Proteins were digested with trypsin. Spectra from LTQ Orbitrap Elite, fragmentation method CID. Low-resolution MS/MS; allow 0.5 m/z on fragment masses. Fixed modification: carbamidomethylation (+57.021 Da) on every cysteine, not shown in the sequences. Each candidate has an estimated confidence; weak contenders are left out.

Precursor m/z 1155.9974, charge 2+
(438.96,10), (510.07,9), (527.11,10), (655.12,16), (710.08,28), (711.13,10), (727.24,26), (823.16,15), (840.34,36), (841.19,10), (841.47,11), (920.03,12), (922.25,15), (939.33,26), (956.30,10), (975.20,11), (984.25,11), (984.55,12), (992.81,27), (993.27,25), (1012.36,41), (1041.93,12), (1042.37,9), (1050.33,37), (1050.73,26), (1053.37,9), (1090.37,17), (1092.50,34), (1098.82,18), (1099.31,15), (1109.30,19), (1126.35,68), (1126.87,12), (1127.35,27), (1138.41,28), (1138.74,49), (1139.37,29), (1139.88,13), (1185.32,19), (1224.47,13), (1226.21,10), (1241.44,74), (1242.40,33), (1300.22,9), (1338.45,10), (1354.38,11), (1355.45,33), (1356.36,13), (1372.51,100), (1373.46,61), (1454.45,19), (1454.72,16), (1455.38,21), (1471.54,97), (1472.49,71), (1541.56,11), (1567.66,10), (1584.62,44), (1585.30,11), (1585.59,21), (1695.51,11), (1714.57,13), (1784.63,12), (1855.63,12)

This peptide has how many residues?
21 residues in total.

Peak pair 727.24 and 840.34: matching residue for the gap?
Gap: 113.10 | Match: leucine or isoleucine (L/I) | Residue mass: 113.08

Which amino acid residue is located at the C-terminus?
That is lysine (K).

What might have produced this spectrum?
NPDEAAEIVMDNGGQDENHQK
Assignment confidence: near certain, 99%
Close rivals: none

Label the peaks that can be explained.
y12 1372.51 | y13 1471.54 | y11 1241.44 | y13 isotope 1472.49 | y10 1126.35 | y12 isotope 1373.46 | y14 1584.62 | y9 1012.36 | y19^2+ 1050.33 | b8 840.34 | y12-NH3 1355.45 | y11 isotope 1242.40 | y18^2+ 992.81 | b9 939.33 | b7 727.24 | b11 1185.32 | y20^2+ 1098.82 | y5 655.12 | b9-NH3 922.25 | y12-NH3 isotope 1356.36 | y16 1784.63 | y17 1855.63 | b15 1541.56 | b5 527.11 | b8 isotope 841.19 | b13-H2O 1338.45 | y14-NH3 1567.66 | a10 1042.37 | b10-NH3 1053.37 | b5-NH3 510.07

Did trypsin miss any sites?
None were missed.

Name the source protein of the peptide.
Thiamine pyrimidine synthase (GGE16_002955, A0AAE2MK42, Rhizobium leguminosarum), residues 250 to 270; it is shared, with other genes numbering 1.

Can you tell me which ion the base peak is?
Ion y12 is the peak at m/z 1372.51: the last 12 residues (MDNGGQDENHQK), charge 1+.